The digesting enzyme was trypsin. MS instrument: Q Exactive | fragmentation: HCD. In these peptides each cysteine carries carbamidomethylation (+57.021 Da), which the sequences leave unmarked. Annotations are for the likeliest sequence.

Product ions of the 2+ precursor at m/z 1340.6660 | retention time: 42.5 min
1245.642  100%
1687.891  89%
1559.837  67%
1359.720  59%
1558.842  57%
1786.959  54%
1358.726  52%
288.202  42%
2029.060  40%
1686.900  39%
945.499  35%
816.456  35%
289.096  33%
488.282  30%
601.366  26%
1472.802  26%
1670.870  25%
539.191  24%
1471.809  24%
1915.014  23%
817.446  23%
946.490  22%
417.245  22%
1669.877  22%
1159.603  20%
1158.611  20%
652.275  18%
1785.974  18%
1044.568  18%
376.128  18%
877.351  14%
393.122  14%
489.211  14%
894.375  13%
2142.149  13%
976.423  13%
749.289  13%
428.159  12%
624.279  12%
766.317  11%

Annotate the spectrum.
y_2+ 288.202
y_3+ 417.245
y_4+ 488.282
y_5+ 601.366
y_7+ 816.456
y_8+ 945.499
y_9+ 1044.568
y_10+ 1158.611
y_11+ 1245.642
y_12+ 1358.726
y_13+ 1471.809
y_14+ 1558.842
y_15+ 1687.891
y_16+ 1786.959
y_17+ 1915.014
y_18+ 2029.060
y_19+ 2142.149
b_4+ 539.191
b_5+ 652.275
b_6+ 766.317
b_7+ 894.375
y_15-H2O+ 1669.877
y_15-NH3+ 1670.870
b_3-H2O+ 393.122
b_6-NH3+ 749.289
b_7-NH3+ 877.351
b_8-NH3+ 976.423
a_5+ 624.279
CQ internal 289.096
SCQ internal 376.128
SCQL internal 489.211
y_12+ iso1 1359.720
y_13+ iso1 1472.802
y_14+ iso1 1559.837

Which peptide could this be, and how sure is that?
YSCQLNQVQ(+0.98)SLISNVESQLAEIR (0.90)

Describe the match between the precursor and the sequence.
The computed m/z is 1340.6660; the error is therefore 0.0 ppm.

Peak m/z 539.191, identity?
Peak at m/z 539.191, assigned b_4+: the first 4 residues (YSCQ), charge 1+.

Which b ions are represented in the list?
b4, b5, b6 and b7.

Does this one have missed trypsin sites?
None present.